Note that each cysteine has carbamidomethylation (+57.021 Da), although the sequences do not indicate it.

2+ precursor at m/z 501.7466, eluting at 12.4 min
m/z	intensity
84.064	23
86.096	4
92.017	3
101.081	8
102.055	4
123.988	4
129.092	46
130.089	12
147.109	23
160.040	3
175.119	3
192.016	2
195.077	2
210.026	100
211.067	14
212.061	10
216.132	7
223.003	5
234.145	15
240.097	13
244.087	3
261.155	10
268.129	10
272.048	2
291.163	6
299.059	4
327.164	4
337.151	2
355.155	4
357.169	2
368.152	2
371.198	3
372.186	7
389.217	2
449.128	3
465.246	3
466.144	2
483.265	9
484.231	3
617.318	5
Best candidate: EQQDLQNK 0.90
Modifications: none; Precursor mass error: +0.9 ppm; Explained intensity: 12%; Backbone bonds with an ion: 3 of 7; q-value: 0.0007; Protein: Pneumococcal surface protein A (pspA, A0A0H2UMZ8); Residues: 143-150; Species: Streptococcus pneumoniae; Precursor neutral mass: 1001.479 Da; Residues the ladder does not order: E1-Q3, D4-L5, N7-K8
Peak annotations: 261.155 y2 +NK; 389.217 y3 +Q; 617.318 y5 +DL; 372.186 y3-NH3; 240.097 b2-H2O; 368.152 b3-H2O; 102.055 a1; 86.096 imm. L/I

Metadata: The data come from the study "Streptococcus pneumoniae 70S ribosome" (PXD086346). Organism(s): Streptococcus pneumoniae TIGR4. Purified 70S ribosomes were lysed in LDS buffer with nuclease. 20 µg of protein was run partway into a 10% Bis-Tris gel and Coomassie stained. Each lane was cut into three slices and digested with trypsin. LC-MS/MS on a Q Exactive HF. Sample details: strain: TIGR4; material: purified 70S ribosome; genotype: wild type; extract: in-gel trypsin digest, three gel slices. The protease used was trypsin. Note that the instrument was Q Exactive HF.